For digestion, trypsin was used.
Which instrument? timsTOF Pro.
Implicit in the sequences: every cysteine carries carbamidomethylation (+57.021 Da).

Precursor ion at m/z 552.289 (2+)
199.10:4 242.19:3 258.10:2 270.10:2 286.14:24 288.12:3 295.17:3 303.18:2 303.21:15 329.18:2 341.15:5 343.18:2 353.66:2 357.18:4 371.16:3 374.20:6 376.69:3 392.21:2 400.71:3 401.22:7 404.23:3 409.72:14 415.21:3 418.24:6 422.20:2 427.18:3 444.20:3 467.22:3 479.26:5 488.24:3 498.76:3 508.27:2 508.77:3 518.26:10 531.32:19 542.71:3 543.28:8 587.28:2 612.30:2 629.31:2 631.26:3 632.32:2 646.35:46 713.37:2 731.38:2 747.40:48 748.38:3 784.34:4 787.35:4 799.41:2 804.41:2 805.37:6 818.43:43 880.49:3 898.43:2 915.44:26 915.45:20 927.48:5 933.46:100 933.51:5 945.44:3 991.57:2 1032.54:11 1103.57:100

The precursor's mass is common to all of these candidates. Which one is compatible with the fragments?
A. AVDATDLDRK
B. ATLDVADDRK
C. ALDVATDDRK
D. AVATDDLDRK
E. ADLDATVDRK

AVDATDLDRK (A). Matched b and y ions by option: 12 for A, 3 for B, 4 for C, 6 for D and 5 for E.

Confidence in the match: almost certain
Peak annotations:
303.21 y2
418.24 y3
531.32 y4
646.35 y5
747.40 y6
374.20 y6²⁺
818.43 y7
409.72 y7²⁺
933.46 y8
1032.54 y9
286.14 b3
357.18 b4
401.22 y3-NH3
400.71 y7-H2O²⁺
915.45 y8-H2O
329.18 a4
543.28 precursor-H2O²⁺
1103.57 precursor
288.12 int DAT